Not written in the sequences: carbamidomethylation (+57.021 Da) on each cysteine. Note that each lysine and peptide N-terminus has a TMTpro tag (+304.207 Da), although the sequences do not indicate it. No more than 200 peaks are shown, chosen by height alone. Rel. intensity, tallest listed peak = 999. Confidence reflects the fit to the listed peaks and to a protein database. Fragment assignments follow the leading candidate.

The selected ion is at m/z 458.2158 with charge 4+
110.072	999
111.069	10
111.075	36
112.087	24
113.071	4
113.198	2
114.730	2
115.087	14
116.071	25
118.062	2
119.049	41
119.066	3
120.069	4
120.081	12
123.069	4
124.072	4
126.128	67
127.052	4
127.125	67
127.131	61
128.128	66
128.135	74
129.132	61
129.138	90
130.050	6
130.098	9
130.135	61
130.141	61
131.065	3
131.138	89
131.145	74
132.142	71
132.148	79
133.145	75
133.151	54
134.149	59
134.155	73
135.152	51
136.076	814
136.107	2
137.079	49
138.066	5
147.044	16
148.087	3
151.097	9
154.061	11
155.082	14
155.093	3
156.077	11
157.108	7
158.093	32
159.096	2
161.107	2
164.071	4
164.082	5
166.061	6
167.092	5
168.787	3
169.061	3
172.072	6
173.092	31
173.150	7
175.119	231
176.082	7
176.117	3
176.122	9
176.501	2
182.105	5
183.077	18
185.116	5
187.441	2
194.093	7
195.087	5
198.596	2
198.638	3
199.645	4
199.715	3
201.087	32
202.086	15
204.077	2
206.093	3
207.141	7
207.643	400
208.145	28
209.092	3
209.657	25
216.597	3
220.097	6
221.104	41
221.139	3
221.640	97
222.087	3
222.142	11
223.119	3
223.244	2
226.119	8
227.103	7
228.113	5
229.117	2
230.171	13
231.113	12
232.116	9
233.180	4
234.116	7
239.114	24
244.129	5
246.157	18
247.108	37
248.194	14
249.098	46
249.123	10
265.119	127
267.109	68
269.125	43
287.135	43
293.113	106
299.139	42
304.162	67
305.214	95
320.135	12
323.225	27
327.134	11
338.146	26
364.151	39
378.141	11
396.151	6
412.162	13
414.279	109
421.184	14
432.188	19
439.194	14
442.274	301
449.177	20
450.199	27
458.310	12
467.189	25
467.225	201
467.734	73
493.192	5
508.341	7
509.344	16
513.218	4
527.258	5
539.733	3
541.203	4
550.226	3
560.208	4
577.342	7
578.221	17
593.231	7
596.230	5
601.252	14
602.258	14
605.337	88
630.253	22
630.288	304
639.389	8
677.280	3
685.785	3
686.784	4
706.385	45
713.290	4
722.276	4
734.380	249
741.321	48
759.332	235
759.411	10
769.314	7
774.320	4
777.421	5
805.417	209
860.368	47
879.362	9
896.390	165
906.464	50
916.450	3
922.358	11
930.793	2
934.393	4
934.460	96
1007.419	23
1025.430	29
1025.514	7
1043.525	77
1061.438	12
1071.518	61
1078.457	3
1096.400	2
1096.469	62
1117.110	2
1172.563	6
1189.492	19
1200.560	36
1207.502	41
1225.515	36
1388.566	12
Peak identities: [(175.119, "y1 +R"), (304.162, "y2 +E"), (467.225, "y3 +Y"), (234.116, "y3 2+"), (630.288, "y4 +Y"), (759.332, "y5 +E"), (896.390, "y6 +H"), (1025.430, "y7 +E"), (513.218, "y7 2+"), (1096.469, "y8 +A"), (1225.515, "y9 +E"), (1388.566, "y10 +Y"), (442.274, "b1 +H"), (221.640, "b1 2+"), (605.337, "b2 +Y"), (734.380, "b3 +E"), (805.417, "b4 +A"), (934.460, "b5 +E"), (467.734, "b5 2+"), (1071.518, "b6 +H"), (1200.560, "b7 +E"), (157.108, "y1-H2O"), (158.093, "y1-NH3"), (287.135, "y2-NH3"), (450.199, "y3-NH3"), (741.321, "y5-H2O"), (879.362, "y6-NH3"), (1007.419, "y7-H2O"), (1078.457, "y8-H2O"), (539.733, "y8-H2O 2+"), (1207.502, "y9-H2O"), (685.785, "y10-H2O 2+"), (916.450, "b5-H2O"), (527.258, "b6-H2O 2+"), (414.279, "a1"), (577.342, "a2"), (706.385, "a3"), (777.421, "a4"), (906.464, "a5"), (1043.525, "a6"), (1172.563, "a7"), (173.092, "EA-CO internal"), (183.077, "EA-H2O internal"), (201.087, "EA internal"), (239.114, "EH-CO internal"), (249.098, "EH-H2O internal"), (265.119, "YE-CO internal"), (267.109, "EH internal"), (293.113, "YE internal"), (299.139, "YY-CO internal"), (320.135, "AEH-H2O internal"), (327.134, "YY internal"), (338.146, "AEH internal"), (364.151, "YEA internal"), (378.141, "EHE-H2O internal"), (396.151, "EHE internal"), (467.189, "EAEH internal"), (493.192, "YEAE internal"), (110.072, "immonium H"), (112.087, "immonium R-NH3"), (136.076, "immonium Y"), (305.214, "whole tag"), (126.128, "reporter"), (127.125, "reporter"), (127.131, "reporter"), (128.128, "reporter"), (128.135, "reporter"), (129.132, "reporter"), (129.138, "reporter"), (130.135, "reporter"), (130.141, "reporter"), (131.138, "reporter"), (131.145, "reporter"), (132.142, "reporter"), (132.148, "reporter"), (133.145, "reporter"), (133.151, "reporter"), (134.149, "reporter"), (134.155, "reporter"), (135.152, "reporter"), (111.075, "immonium H isotope"), (137.079, "immonium Y isotope"), (159.096, "y1-NH3 isotope"), (176.122, "y1 isotope"), (222.142, "b1 2+ isotope")]
Rank 1: HYEAEHEYYER
Est. probability: 99%
Also possible: none found
Formula: C76[13C]7H113N19[15N]2O26
Explained intensity: 83%
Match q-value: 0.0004
Protein's organism: Homo sapiens
Observed mass: 1828.834 Da

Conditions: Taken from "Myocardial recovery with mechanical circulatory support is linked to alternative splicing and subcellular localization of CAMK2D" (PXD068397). The material is from Homo sapiens. Protease for the digest: trypsin. Data acquired on Q Exactive HF-X. Fragments with a clear isotope pattern were recalculated as singly charged ions.